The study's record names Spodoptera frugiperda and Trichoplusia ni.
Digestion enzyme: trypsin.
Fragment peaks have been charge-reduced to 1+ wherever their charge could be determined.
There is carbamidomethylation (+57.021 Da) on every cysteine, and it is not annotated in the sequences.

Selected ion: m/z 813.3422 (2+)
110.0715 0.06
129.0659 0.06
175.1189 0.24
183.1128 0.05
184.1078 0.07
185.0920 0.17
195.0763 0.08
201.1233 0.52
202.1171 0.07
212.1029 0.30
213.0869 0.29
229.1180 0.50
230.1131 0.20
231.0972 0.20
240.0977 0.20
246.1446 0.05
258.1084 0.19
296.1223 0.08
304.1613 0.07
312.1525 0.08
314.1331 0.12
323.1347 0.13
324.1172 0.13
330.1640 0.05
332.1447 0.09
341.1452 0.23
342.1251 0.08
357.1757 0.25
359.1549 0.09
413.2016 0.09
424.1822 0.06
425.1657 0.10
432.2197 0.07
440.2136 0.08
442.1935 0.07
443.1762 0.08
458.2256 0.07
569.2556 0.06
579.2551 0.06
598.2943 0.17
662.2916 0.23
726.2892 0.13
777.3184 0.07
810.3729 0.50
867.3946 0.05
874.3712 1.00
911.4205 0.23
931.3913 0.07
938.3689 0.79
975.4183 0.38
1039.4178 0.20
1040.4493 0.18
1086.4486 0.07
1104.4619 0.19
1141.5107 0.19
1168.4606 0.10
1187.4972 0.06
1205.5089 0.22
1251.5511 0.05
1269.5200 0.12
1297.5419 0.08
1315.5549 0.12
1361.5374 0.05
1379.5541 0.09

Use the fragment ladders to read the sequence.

Precursor (2+) at m/z 813.3422: neutral mass 1624.670 Da.

With water plus a proton (19.018) as the starting point, the y ladder from the C-terminus reads:
y1 175.1189: +156.1011 = R
y2 304.1613: +129.0424 = E
y3 432.2197: +128.0584 = Q
y4 579.2551: +147.0354 = M(+15.99)
y5 726.2892: +147.0341 = M(+15.99)
y7 938.3689: +212.0797 = a gap (could be D + P, in either order)
y8 1039.4178: +101.0489 = T
y9 1168.4606: +129.0428 = E
What remains between the final y ion and the whole peptide (MH+)? 457.22 = residues not identified by this step

b series, N-terminal end first, starting from the mass of a proton (1.007):
b2 229.1180: +228.1107 = a gap (could be D + L/I, or E + V, or M + P, in either order)
b3 357.1757: +128.0577 = Q
b4 458.2256: +101.0499 = T

From these steps alone: [228.1107 Da]QTET[212.0797 Da]M(ox)M(ox)QER.

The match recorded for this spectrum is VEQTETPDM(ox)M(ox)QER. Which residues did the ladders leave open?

The gap of 228.1107 is VE, calculated 228.111.
The gap of 212.0797 is PD, calculated 212.080.
Peptide mass: 1624.671 Da (calculated).

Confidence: 99%
Peaks accounted for:
175.12 y1
201.12 a2
229.12 b2
296.12 internal-TPD-18
304.16 y2
314.13 internal-TPD
332.14 internal-TET
341.15 internal-EQT-18
357.18 b3
359.15 internal-EQT
432.22 y3
440.21 b4-18
443.18 internal-ETPD
458.23 b4
569.26 b5-18
579.26 y4
662.29 y5-64
726.29 y5
777.32 y6-64
874.37 y7-64
938.37 y7
975.42 y8-64
1039.42 y8
1104.46 y9-64
1168.46 y9
1205.51 y10-64
1379.55 y11-18